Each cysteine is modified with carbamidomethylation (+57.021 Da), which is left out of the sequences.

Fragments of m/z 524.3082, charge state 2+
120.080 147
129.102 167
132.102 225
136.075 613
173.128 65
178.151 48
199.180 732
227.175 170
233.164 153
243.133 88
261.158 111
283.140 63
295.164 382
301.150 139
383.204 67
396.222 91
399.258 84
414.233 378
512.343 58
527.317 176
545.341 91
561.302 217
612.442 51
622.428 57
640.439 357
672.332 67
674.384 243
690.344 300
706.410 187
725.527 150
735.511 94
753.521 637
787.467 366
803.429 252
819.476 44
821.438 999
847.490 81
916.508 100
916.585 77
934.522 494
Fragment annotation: y1 at 132.10, y6 at 706.41, y7 at 821.44, y8 at 934.52, b2 at 227.18, b5 at 527.32, b7 at 787.47, b8 at 916.51, y2-H2O at 243.13, y7-H2O at 803.43, a2 at 199.18, int. IF-CO at 233.16, int. IF at 261.16, int. DGK at 301.15, int. LDGK at 414.23, imm F at 120.08
Putative peptide: ILDGKIFEL - near certain
PTMs: none
Elemental formula: C50H82N10O14
Monoisotopic mass: 1046.6012 Da
Protein: Homer protein homolog 1 (HOMER1, Q86YM7)
Location: 332-340
Neutral mass: 1046.602 Da
Order taken from the database: G4-K5, I6-F7

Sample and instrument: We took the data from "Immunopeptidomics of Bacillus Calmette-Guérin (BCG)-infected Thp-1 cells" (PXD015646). PMA-differentiated THP-1 cells infected with BCG-GFP; lysis, immunoprecipitation with W6/32 (HLA class I), acid elution, RP-HPLC cleanup into two pooled fractions (odd/even); nanoLC-MS/MS on Orbitrap Fusion Lumos, HCD, searched with no enzyme specificity. Conditions of this sample: organism: Homo sapiens infected with Mycobacterium bovis BCG; strain: THP-1; material: macrophage-like cells (PMA-differentiated); treatment: infection with BCG-GFP; extract: HLA class I-bound peptides (W6/32 immunoprecipitation); fraction: pooled even HPLC fractions. Digestion enzyme: none used. Measured on Orbitrap Fusion Lumos.